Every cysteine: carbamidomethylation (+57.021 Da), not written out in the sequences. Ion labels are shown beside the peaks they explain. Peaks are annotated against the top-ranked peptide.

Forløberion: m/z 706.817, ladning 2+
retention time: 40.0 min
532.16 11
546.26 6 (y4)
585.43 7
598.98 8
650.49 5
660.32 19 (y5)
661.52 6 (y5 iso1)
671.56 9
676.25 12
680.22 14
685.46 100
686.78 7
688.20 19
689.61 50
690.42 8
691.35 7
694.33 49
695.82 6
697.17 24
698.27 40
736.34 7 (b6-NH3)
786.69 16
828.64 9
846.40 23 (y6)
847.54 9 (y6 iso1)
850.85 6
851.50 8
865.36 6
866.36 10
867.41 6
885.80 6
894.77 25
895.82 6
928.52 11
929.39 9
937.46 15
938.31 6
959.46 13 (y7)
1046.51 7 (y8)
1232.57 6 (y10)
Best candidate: [Carbamyl]-HGESLWNQENR, 85%; or anything else, 15%
Mods: carbamylation on the N-terminus | Formula: C58H85N21O21 | Theoretical neutral mass: 1411.6229 Da | Explained intensity: 16% | Backbone bonds with an ion: 6 of 10 | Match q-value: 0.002 | Observed mass: 1411.619 Da | Order not shown by the fragments: G2-E3, Q8-R11

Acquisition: The sample material stems from Mus musculus. Digestion of the proteins employed trypsin. Spectra were recorded on LTQ Orbitrap Elite using CID fragmentation. Fragment masses are of low resolution, good to about 0.5 m/z.